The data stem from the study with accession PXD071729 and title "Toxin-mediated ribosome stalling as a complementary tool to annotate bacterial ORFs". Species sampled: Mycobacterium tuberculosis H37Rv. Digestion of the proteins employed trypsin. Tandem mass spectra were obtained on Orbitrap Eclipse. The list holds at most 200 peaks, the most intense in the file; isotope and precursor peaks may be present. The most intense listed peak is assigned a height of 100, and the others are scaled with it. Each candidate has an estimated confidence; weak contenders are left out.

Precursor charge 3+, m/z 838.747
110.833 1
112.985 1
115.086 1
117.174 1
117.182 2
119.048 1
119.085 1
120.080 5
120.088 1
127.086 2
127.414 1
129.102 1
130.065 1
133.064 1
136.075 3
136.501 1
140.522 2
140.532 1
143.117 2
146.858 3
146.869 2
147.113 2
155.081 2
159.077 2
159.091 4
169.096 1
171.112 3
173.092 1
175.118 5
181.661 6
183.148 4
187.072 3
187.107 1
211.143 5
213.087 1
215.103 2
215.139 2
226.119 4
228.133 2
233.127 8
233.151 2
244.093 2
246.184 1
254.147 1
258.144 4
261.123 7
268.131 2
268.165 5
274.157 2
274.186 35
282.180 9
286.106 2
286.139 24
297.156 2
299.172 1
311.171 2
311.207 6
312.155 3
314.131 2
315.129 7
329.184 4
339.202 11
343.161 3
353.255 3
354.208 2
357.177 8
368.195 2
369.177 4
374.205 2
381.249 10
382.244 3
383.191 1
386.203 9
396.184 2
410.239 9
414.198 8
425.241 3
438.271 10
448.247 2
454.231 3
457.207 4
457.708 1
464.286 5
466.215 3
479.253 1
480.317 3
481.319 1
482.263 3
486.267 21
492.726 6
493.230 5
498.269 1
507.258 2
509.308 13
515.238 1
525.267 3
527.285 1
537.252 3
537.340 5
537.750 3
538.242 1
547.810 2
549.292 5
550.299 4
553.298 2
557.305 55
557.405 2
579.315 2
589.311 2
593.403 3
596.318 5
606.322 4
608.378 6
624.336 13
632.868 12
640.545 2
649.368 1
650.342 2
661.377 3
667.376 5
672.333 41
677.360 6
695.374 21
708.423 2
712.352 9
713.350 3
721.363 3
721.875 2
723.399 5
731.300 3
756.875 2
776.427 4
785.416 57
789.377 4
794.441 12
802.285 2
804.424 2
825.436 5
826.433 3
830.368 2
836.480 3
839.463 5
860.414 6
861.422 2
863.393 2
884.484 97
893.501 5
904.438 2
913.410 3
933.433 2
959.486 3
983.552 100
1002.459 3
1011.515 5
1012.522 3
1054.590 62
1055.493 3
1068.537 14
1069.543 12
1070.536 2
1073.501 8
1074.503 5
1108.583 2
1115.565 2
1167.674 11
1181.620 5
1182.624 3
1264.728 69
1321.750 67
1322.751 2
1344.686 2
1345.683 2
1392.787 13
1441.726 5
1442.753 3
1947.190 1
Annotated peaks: 147.11: y1+ +K, 448.25: y4+ +TAE, 549.29: y5+ +T, 712.35: y6+ +Y, 825.44: y7+ +L, 1011.52: y8+ +W, 1068.54: y9+ +G, 1181.62: y10+ +I, 1344.69: y11+ +Y, 1441.73: y12+ +P, 721.36: y12++, 155.08: b2+ +GP, 226.12: b3+ +A, 297.16: b4+ +A, 731.30: b8+, 830.37: b9+ +V, 1002.46: b11+ +TA, 1073.50: b12+ +A, 129.10: y1-H2O+, 258.14: y2-H2O+, 329.18: y3-H2O+, 913.41: b10-H2O+, 1055.49: b12-H2O+, 127.09: a2+, 136.08: imm. Y, 159.09: imm. W, 713.35: y6+ M+1, 826.43: y7+ M+1, 1012.52: y8+ M+1, 1069.54: y9+ M+1, 1074.50: b12+ M+1, 1182.62: y10+ M+1, 1345.68: y11+ M+1
Likeliest peptide: GPAAESM[Oxidation]AVTAAPYIGWLYTTAEK (prob. 90%)
Explained intensity: 11% | Backbone bonds with an ion: 16 of 23 | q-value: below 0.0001 | Protein: Transporter PPE51 (PPE51, P9WHY3) | Position in protein: 59-82 | Taxon: Mycobacterium tuberculosis
Looks chimeric with: ADVAGPLAVVLDAPDVR (2+), giving 175.12: y1+, 187.07: b2+, 274.19: y2+, 286.14: b3+, 357.18: b4+, 414.20: b5+, 486.27: y4+, 557.31: y5+, 624.34: b7+, 672.33: y6+, 695.37: b8+, 785.42: y7+, 794.44: b9+, 884.48: y8+, 983.55: y9+, 1054.59: y10+, 1167.67: y11+, 1264.73: y12+, 1321.75: y13+, 1392.79: y14+